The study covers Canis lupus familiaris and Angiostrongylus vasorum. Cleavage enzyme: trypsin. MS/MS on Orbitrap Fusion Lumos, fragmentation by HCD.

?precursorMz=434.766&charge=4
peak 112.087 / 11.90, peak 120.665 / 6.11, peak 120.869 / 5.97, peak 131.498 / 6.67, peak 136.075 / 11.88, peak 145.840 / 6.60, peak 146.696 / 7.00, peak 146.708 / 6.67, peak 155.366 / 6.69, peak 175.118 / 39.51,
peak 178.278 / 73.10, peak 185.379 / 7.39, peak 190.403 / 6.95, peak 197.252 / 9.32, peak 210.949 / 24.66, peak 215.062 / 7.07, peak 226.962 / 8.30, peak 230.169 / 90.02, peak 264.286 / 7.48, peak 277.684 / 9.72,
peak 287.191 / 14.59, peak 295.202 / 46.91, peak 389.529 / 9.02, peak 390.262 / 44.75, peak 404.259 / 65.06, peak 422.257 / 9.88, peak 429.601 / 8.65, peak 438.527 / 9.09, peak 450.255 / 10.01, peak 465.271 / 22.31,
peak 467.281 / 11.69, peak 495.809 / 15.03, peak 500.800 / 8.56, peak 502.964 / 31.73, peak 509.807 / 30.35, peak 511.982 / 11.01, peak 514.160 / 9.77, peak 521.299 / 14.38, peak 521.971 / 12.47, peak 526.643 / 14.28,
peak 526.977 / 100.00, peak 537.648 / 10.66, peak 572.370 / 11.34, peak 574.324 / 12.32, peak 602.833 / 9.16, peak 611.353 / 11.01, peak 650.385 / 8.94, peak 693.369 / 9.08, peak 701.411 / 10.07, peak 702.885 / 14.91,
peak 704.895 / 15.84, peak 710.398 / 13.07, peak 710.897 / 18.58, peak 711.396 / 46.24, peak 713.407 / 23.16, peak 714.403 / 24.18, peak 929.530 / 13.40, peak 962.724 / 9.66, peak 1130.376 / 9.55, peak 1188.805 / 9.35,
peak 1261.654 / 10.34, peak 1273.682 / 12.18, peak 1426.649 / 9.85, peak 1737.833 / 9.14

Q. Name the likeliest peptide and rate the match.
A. {"[TMT6plex]-GYK[TMT6plex]PNEGK[TMT6plex]R": "secure, 99%"}

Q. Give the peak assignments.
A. 112.09 = R-NH3 immonium; 136.08 = Y immonium; 175.12 = y1; 230.17 = whole tag; 287.19 = b1; 295.20 = y3++; 404.26 = b3++; 422.26 = a2; 429.60 = y7+++; 450.26 = b2; 465.27 = y6++; 500.80 = b5-H2O++; 509.81 = b5++; 572.37 = y3-NH3; 574.32 = b6++; 602.83 = b7++; 701.41 = y4-NH3; 929.53 = y6

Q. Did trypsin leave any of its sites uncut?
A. 1 left uncut: after K8.

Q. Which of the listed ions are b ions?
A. b1, b2, b3, b5, b6 and b7.

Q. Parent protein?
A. Prothrombin (F2, A0A8C0SEK6, Canis lupus), residues 566 to 574.

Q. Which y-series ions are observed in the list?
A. y1, y3, y6 and y7.